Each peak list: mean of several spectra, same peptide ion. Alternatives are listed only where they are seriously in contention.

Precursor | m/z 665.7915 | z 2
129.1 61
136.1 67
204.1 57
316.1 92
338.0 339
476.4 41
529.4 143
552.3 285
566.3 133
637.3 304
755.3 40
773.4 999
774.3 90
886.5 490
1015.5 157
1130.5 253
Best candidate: EADEIDEEQPR - near certain, 99%
Chemical formula: C53H83N15O25 | Calculated monoisotopic mass: 1329.5685 Da | Explained intensity: 64% | Backbone bonds with an ion: 5 of 10 | From protein: Glutathione-regulated potassium-efflux system protein KefC (kefC, P03819) | Residues: 391-401 | Species: Escherichia coli
Interpreted peaks: 529.4 y4, 773.4 y6, 886.5 y7, 1015.5 y8, 1130.5 y9, 316.1 b3, 755.3 y6-H2O, 774.3 y6 isotope

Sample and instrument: The sample was taken from Escherichia coli. Ion dissociation was performed by HCD. Fragment masses are of low resolution, good to about 0.5 m/z.